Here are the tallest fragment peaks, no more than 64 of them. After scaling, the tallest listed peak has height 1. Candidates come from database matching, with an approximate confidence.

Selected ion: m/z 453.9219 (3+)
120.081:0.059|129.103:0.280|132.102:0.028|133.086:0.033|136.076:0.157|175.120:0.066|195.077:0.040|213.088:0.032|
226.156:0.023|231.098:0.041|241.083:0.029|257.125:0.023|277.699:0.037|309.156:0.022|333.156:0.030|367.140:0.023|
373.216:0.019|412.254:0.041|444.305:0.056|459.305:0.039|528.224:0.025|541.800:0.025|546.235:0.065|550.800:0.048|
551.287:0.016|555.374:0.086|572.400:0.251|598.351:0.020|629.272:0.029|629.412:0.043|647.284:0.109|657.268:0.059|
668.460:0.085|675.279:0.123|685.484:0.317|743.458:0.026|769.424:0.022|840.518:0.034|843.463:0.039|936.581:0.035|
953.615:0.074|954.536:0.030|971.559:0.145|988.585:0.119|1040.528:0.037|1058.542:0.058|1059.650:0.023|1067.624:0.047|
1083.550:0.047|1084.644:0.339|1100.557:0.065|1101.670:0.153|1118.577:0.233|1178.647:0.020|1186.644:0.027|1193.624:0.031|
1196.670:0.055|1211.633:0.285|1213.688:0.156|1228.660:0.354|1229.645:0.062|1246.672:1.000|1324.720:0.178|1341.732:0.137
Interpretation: EEMREIRRKL (prob. 0.50) / EEMRELRRKI (prob. 0.50)
The I/L forms fit the peaks equally well.
Neutral mass: 1358.744 Da
Annotation for the first candidate: {"y1+": 132.10, "y4+": 572.40, "y5+": 685.48, "y8+": 1101.67, "b4+": 546.24, "b5+": 675.28, "b8+": 1100.56, "b9+": 1228.66, "y4-NH3+": 555.37, "y5-NH3+": 668.46, "y8-NH3+": 1084.64, "y9-NH3+": 1213.69, "b2-H2O+": 241.08, "b4-H2O+": 528.22, "b5-H2O+": 657.27, "b9-NH3+": 1211.63, "a2+": 231.10, "a5+": 647.28}

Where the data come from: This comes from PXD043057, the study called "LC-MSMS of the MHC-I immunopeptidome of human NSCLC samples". Origin (species): Homo sapiens. Recorded for this sample: material: lung tumor tissue; clinical group: non-small cell lung carcinoma; extract: MHC class I immunoprecipitation (W6/32), eluted peptides. No digest: the peptides were measured without adding a protease. Spectra from orbitrap.